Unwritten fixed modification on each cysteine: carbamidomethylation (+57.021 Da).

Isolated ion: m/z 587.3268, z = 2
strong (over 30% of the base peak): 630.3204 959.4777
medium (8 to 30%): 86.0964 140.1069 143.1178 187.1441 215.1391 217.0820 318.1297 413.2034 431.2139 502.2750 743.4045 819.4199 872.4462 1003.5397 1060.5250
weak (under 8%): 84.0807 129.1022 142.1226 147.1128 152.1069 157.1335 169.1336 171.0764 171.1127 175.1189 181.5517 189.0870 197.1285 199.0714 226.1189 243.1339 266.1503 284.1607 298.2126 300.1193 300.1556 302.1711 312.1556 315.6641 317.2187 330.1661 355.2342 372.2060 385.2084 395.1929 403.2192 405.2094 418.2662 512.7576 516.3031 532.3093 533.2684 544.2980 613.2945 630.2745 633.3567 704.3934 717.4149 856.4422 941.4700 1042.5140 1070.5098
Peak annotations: K-17 immonium = 84.08, L/I immonium = 86.10, y1-18 = 129.10, a2 = 143.12, y1 = 147.11, b2 = 171.11, y3 = 317.22, b3 = 355.23, y4 = 418.27, y9^2+ = 502.28, y5 = 532.31, y6 = 633.36, y7 = 704.39, y8 = 819.42, y9 = 1003.54
Peptide candidates: {"AVK[+56.0262]DATNTGIK": "probable, 90%"}
Elemental formula: C50H88N14O18; Monoisotopic mass: 1172.6401 Da; Mass error: -0.9 ppm; Explained intensity: 19%; Backbone bonds with an ion: 8 of 10; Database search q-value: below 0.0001; From protein: Methionine aminopeptidase 2 (METAP2, P50579); Residues: 279-289; Species: Homo sapiens; Neutral mass: 1172.639 Da; Stretches of unproven order: A1-V2, G9-I10

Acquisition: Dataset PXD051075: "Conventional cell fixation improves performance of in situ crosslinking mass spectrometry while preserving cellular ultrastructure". Organisms in this study: Escherichia coli and Homo sapiens. Live, formaldehyde-fixed or fixed+permeabilized A549 cells labeled with 1 mM NHS ester for 30 min, Tris-quenched, formaldehyde reversed by boiling, SP3 cleanup, trypsin digest, C18 ZipTip; nanoLC C18 50 cm, Orbitrap Eclipse DDA stepped HCD. Conditions of this sample: strain: A549; material: cells; treatment: no fixation; dose: 1 mM labeling reagent; time: 30 min labeling; medium: Ham's F-12K with 10% FBS. The proteins were cleaved with trypsin. The spectra come from Orbitrap Eclipse, and fragmentation was by HCD.